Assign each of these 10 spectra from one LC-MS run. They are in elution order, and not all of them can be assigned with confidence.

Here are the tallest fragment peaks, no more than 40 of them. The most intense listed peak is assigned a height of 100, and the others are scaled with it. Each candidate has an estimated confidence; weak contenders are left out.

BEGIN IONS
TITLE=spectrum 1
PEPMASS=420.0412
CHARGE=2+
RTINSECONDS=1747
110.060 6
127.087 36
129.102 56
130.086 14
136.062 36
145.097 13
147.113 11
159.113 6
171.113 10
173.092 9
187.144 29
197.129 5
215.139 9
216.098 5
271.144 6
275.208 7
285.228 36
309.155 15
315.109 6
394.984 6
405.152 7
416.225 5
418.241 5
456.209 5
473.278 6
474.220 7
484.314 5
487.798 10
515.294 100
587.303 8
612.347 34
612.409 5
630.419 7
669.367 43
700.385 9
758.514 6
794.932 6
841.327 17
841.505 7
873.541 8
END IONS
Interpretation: none found

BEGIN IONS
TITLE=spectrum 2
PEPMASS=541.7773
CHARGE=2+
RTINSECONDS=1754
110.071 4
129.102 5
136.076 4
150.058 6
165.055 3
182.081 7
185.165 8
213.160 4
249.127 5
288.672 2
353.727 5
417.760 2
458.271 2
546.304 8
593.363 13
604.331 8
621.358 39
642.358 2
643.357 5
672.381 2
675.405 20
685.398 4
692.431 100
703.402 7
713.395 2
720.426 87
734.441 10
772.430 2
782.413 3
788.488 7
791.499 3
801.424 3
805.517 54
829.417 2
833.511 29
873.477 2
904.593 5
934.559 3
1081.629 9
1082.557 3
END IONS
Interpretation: RLSTPSASTY
P(correct): 0.85
Also possible: something else (prob. 0.15)
Peak annotations:
y1 182.081
b4 458.271
b6 642.358
b7 713.395
b8-H2O 782.413
a7 685.398
immonium Y 136.076

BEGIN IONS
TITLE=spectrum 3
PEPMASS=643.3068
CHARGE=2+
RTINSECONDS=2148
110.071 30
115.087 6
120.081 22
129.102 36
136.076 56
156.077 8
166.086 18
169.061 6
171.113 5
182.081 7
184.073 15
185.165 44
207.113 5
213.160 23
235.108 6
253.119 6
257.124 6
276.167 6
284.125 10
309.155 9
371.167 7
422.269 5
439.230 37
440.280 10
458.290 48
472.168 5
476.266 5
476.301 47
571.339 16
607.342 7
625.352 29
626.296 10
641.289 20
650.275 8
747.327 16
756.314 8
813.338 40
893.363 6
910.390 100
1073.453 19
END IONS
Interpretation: none found

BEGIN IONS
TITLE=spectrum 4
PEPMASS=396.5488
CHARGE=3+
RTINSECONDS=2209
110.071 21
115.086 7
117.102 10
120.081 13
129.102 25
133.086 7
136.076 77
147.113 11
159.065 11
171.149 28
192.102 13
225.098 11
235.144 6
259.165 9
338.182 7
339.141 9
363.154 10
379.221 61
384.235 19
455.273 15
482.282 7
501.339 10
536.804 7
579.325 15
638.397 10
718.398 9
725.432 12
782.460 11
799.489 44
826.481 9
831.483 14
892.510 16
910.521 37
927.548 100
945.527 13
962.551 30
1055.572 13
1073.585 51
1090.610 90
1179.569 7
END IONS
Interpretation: not identified

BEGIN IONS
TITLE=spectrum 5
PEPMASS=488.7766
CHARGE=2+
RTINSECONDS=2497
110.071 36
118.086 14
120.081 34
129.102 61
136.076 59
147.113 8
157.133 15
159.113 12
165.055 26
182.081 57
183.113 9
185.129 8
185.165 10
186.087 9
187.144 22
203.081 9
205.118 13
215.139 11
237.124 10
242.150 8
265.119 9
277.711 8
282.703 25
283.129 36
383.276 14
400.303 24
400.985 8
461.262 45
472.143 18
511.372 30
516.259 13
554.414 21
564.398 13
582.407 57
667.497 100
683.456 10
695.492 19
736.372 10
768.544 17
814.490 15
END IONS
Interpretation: no reliable match

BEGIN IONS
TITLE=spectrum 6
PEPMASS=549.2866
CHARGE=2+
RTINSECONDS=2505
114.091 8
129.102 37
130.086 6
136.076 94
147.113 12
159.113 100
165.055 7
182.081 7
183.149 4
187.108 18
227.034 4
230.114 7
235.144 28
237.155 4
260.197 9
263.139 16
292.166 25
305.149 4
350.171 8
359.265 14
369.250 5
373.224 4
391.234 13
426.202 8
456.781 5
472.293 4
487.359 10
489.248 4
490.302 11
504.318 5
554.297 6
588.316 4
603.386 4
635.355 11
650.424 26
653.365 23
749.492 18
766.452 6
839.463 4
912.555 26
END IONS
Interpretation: TQKMVLTNY
P(correct): 0.65
Also possible: something else (prob. 0.35)
Peak annotations:
y1 182.081
b2 230.114
b4 489.248
b5 588.316
immonium Y 136.076
Further peaks fit a co-eluting peptide: SVYVYKVLK, 2+, precursor 549.83. Ions: y1 147.113, b2 187.108, y2 260.197, b3 350.171, y3 359.265, y4 487.359, y5 650.424, y6 749.492, b7 839.463, y7 912.555

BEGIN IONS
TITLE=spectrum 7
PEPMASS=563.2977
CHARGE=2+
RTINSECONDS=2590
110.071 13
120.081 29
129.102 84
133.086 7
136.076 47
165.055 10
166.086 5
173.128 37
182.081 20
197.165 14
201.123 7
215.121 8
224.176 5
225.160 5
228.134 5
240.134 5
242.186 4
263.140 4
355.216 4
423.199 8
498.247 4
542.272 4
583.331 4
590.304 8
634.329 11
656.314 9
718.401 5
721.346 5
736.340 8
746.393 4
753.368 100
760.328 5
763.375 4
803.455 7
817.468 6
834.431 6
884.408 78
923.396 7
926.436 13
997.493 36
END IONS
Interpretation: KIMPNFRGY
P(correct): 0.99
Also possible: none
Peak annotations:
y1 182.081
y4 542.272
y5 656.314
y6 753.368
y7 884.408
y8 997.493
b2 242.186
y6-NH3 736.340
b2-H2O 224.176
b2-NH3 225.160
b3-H2O 355.216
immonium F 120.081
immonium Y 136.076

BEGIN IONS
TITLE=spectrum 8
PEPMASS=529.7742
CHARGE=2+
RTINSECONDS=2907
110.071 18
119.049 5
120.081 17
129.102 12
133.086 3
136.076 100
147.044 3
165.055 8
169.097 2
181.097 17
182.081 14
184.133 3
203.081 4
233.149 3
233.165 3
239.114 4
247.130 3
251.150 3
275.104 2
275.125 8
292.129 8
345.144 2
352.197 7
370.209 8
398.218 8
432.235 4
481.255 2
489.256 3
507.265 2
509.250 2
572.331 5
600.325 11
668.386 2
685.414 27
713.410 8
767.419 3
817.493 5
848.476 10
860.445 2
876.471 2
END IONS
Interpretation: YQFLHHTL
P(correct): 0.80
Also possible: something else (prob. 0.20)
Peak annotations:
y2 233.149
y3 370.209
y4 507.265
y6 767.419
b2 292.129
y3-H2O 352.197
y4-H2O 489.256
b2-NH3 275.104
int(HT) 239.114
int(HH-CO) 247.130
int(LH) 251.150
int(HH) 275.125
int(FLH) 398.218
immonium H 110.071
immonium F 120.081
immonium Y 136.076

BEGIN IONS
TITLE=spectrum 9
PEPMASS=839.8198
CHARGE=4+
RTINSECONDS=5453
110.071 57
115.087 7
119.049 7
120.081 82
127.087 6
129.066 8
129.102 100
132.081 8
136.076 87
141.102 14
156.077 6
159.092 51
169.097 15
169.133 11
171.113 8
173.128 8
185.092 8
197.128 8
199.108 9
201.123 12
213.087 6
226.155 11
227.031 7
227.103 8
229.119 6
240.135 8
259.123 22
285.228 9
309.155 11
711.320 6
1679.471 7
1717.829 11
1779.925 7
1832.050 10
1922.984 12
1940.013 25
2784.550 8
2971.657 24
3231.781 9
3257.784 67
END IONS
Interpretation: unassigned

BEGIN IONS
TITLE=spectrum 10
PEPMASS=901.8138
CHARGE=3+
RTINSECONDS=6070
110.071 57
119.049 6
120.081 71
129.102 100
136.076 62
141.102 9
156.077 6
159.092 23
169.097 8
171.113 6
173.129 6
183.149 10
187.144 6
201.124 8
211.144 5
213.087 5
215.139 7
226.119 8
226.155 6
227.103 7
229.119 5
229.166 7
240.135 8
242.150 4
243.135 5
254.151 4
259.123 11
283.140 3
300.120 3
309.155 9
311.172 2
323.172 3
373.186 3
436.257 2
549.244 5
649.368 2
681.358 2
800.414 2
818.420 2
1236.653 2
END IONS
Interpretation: no reliable match

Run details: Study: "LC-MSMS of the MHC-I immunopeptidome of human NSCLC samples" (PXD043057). In terms of species, the sample is from Homo sapiens. Sample conditions: material: lung tumor tissue; clinical group: non-small cell lung carcinoma; extract: MHC class I immunoprecipitation (W6/32), eluted peptides. Prep note: protease digestion skipped. These spectra were measured on orbitrap.